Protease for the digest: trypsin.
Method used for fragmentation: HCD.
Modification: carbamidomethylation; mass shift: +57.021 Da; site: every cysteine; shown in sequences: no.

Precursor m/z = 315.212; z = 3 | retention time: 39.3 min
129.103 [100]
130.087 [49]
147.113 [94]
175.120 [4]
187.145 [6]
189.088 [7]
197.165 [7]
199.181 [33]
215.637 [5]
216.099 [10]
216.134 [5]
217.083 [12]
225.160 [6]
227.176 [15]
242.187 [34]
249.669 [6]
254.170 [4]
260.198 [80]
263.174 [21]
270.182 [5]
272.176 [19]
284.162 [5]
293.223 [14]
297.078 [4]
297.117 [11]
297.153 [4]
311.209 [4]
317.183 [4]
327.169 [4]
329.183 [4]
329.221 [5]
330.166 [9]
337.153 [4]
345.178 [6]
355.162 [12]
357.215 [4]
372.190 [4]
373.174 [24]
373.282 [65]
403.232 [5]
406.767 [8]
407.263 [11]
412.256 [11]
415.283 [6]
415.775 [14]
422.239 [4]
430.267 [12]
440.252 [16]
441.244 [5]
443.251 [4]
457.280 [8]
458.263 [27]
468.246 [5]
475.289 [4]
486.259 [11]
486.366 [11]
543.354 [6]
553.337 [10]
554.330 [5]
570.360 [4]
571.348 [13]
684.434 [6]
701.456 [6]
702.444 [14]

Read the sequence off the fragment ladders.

Precursor m/z = 315.212, charge = 3+, neutral mass = 942.614 Da.

y ladder, starting at 19.018 for water plus a proton, read from the C-terminus:
y1 147.113: +128.095 = K
y2 260.198: +113.085 = L/I
y3 373.282: +113.084 = L/I
y4 486.366: +113.084 = L/I
y6 702.444: +216.078 = tentatively D + T, or E + S, order unknown
Remainder from the last y ion to MH+: 241.18 = tentatively K + L/I, order unknown

b series read N-terminus first; origin at a proton (1.007):
b2 242.187: +241.180 = tentatively K + L/I, order unknown
b3 329.221: +87.034 = S
b4 458.263: +129.042 = perhaps E
b5 571.348: +113.085 = L/I
b6 684.434: +113.086 = L/I
From the final b ion to the whole peptide (MH+ minus water): 241.18 = tentatively K + L/I, order unknown

So far the sequence reads <gap 241.180>S<gap 129.042>LLLK, with masses in place of the unread parts. Leu and Ile weigh the same, so both are written L.

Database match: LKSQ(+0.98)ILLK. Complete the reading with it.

241.180: LK, 241.179 by calculation
129.042: Q(+0.98), 129.043 by calculation
Total: 942.611 Da calculated, 942.614 Da from the precursor.

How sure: 99%
Fragment matches: 129.103 y1-H2O, 130.087 y1-NH3, 147.113 y1, 187.145 y3(2+), 189.088 int SQ(+0.98)-CO, 199.181 int IL-CO, 216.134 int KS, 217.083 int SQ(+0.98), 225.160 b2-NH3, 227.176 int IL, 242.187 b2, 260.198 y2, 311.209 b3-H2O, 327.169 int KSQ(+0.98)-H2O, 329.221 b3, 330.166 int SQ(+0.98)I, 345.178 int KSQ(+0.98), 373.282 y3, 406.767 y7-H2O(2+), 407.263 y7-NH3(2+), 415.775 y7(2+), 430.267 a4, 440.252 b4-H2O, 443.251 int SQ(+0.98)IL, 458.263 b4, 486.366 y4, 543.354 a5, 553.337 b5-H2O, 571.348 b5, 684.434 b6, 702.444 y6